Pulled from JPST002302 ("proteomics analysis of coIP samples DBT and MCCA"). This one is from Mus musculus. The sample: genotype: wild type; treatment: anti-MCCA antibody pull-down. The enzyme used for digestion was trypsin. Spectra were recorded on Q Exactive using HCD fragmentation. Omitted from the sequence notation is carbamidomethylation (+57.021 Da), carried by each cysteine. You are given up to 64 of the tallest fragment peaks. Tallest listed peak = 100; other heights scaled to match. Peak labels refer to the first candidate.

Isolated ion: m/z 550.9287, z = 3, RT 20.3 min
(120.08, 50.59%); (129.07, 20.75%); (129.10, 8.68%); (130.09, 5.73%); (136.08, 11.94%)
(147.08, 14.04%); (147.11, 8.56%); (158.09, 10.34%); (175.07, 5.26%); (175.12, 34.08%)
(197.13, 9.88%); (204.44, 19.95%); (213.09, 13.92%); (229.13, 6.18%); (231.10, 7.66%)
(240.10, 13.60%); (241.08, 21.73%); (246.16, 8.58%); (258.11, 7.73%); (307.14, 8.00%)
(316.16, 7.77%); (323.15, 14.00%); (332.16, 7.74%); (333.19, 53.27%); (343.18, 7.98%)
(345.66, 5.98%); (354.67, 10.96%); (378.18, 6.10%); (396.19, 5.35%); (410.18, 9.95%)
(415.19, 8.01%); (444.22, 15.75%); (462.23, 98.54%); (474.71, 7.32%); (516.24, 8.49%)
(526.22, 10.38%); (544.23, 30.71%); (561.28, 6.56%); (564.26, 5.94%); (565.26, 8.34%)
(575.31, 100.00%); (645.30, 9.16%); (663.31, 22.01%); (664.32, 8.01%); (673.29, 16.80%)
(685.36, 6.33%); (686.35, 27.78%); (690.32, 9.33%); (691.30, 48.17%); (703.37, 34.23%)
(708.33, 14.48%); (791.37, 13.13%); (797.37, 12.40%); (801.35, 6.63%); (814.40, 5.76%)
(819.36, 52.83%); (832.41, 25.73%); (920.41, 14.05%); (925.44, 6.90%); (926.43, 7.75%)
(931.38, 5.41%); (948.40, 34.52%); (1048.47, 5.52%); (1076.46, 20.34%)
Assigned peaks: 175.12 y1, 246.16 y2, 333.19 y3, 462.23 y4, 575.31 y5, 703.37 y6, 832.41 y7, 415.19 b3, 544.23 b4, 691.30 b5, 819.36 b6, 410.18 b6++, 948.40 b7, 474.71 b7++, 1076.46 b8, 158.09 y1-NH3, 229.13 y2-NH3, 316.16 y3-NH3, 444.22 y4-H2O, 685.36 y6-H2O, 686.35 y6-NH3, 343.18 y6-H2O++, 814.40 y7-H2O, 241.08 b2-H2O, 526.22 b4-H2O, 673.29 b5-H2O, 801.35 b6-H2O, 931.38 b7-NH3, 231.10 a2, 516.24 a4, 663.31 a5, 791.37 a6, 920.41 a7, 1048.47 a8, 240.10 int(QE-H2O), 258.11 int(QE), 561.28 int(REFQ), 120.08 Imm-F
Top hit: (+42.01)-SEREFQEQLESAR
Probability correct: 0.90
PTMs: acetylation on the N-terminus
Mass error: -0.2 ppm
Backbone bonds with an ion: 10 of 12
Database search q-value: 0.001
Source protein: Methylcrotonoyl-CoA carboxylase subunit alpha, mitochondrial (Mccc1, Q99MR8)
Precursor neutral mass: 1649.764 Da
Residues whose order the peaks leave open: S1-R3